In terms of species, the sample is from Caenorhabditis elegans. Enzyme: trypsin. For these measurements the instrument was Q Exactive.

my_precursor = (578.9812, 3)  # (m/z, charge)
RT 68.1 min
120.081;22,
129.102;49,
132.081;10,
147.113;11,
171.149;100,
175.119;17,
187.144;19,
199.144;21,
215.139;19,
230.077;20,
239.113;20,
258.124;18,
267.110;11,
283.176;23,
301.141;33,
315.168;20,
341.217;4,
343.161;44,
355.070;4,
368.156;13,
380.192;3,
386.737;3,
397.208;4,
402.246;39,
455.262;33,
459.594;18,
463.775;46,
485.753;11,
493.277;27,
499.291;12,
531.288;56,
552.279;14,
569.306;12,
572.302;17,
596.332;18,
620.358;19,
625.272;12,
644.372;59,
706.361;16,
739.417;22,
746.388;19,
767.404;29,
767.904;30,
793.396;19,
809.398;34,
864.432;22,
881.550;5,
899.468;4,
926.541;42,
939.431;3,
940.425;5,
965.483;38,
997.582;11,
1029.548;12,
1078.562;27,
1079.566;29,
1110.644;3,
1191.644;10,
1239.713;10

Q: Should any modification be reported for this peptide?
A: No, none.

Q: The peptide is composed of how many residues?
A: 16 residues in total.

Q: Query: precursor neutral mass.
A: Take the m/z, subtract 1.00728, multiply what remains by 3, and you get 1733.922 Da.

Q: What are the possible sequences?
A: AWTHELAPGKLEGGLR [0.99]

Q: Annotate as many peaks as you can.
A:
y1: 175.119
y4: 402.246
y5: 531.288
y6: 644.372
y7(2+): 386.737
y9: 926.541
y9(2+): 463.775
y10: 997.582
y10(2+): 499.291
y12: 1239.713
y12(2+): 620.358
y13(3+): 459.594
y14(2+): 739.417
y14(3+): 493.277
b2: 258.124
b5: 625.272
b7: 809.398
y9-NH3(2+): 455.262
PGK internal: 283.176
THE internal: 368.156
HEL internal: 380.192